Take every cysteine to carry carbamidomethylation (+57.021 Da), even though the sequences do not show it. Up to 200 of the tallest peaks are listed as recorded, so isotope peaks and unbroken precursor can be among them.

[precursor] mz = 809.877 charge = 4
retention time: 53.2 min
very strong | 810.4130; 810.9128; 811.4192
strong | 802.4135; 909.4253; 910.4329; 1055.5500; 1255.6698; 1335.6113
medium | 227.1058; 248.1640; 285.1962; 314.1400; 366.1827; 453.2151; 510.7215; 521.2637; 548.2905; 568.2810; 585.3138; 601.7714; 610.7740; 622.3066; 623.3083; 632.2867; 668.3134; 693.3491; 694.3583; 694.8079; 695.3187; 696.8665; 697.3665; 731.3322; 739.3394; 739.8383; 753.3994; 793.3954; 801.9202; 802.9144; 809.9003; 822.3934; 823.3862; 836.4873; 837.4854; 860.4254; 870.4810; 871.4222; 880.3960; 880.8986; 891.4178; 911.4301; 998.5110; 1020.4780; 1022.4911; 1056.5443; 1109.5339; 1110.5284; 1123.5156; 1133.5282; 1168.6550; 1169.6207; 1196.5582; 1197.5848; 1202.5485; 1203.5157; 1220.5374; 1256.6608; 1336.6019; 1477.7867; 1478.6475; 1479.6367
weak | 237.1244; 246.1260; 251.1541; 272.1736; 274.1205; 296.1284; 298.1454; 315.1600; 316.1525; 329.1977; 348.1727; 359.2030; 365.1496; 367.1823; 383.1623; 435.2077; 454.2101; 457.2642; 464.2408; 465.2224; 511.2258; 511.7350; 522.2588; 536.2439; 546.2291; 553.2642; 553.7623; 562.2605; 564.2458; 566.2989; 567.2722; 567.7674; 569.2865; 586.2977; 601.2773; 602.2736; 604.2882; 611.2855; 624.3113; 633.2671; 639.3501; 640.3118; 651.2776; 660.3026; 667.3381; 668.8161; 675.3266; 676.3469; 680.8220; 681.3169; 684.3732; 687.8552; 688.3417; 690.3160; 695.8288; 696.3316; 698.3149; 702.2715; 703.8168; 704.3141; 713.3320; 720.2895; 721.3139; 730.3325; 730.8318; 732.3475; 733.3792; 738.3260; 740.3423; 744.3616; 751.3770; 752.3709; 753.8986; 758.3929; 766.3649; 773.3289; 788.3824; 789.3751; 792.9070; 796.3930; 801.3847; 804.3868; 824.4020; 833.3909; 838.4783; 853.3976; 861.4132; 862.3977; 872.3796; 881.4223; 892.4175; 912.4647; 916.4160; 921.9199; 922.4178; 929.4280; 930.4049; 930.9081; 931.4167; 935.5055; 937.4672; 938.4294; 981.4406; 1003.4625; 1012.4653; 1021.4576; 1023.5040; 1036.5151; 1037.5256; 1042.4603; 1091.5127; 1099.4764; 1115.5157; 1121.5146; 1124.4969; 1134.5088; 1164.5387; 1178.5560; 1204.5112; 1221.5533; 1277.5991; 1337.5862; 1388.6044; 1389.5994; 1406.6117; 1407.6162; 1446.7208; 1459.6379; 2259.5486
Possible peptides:
1. EHEHVVECISWAPESSYSSISEATGSETK [99%]
Modifications: only the fixed ones
Elemental formula: C137H206N36O53S
Bonds covered: 17 of 28
From protein: Platelet-activating factor acetylhydrolase IB subunit beta (PAFAH1B1, P43034)
What each peak is: 248.1640: y(2), 464.2408: y(4), 521.2637: y(5), 622.3066: y(6), 693.3491: y(7), 822.3934: y(8), 909.4253: y(9), 1022.4911: y(10), 1109.5339: y(11), 1196.5582: y(12), 880.3960: y(17)++, 632.2867: b(5), 366.1827: b(6)++, 510.7215: b(8)++, 1133.5282: b(9), 567.2722: b(9)++, 1220.5374: b(10), 610.7740: b(10)++, 1406.6117: b(11), 703.8168: b(11)++, 739.3394: b(12)++, 1164.5387: b(20)++, 872.3796: b(23)+++, 359.2030: y(3)-H2O, 604.2882: y(6)-H2O, 675.3266: y(7)-H2O, 804.3868: y(8)-H2O, 891.4178: y(9)-H2O, 1091.5127: y(11)-H2O, 1178.5560: y(12)-H2O, 713.3320: b(6)-H2O, 1115.5157: b(9)-H2O, 1202.5485: b(10)-H2O, 601.7714: b(10)-H2O++, 1388.6044: b(11)-H2O, 694.8079: b(11)-H2O++, 1459.6379: b(12)-H2O, 730.3325: b(12)-H2O++, 930.4049: b(16)-H2O++, 296.1284: int(PES-H2O), 298.1454: int(APE), 314.1400: int(PES), 511.2258: b(8)++ isotope, 602.2736: b(10)-H2O++ isotope, 623.3083: y(6) isotope, 624.3113: y(6) 2nd isotope, 694.3583: y(7) isotope, 704.3141: b(11)++ isotope, 730.8318: b(12)-H2O++ isotope, 731.3322: b(12)-H2O++ 2nd isotope, 739.8383: b(12)++ isotope, 740.3423: b(12)++ 2nd isotope, 880.8986: y(17)++ isotope, 892.4175: y(9)-H2O isotope, 910.4329: y(9) isotope, 911.4301: y(9) 2nd isotope, 930.9081: b(16)-H2O++ isotope, 931.4167: b(16)-H2O++ 2nd isotope, 1110.5284: y(11) isotope, 1389.5994: b(11)-H2O isotope, 1407.6162: b(11) isotope

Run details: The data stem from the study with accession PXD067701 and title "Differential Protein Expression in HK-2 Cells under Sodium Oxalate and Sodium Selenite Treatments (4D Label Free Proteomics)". The material is from Homo sapiens. Conditions of this sample: strain: HK-2; material: cells; treatment: sodium oxalate. The enzyme used for digestion was trypsin. How were the spectra acquired? On Q Exactive, using HCD.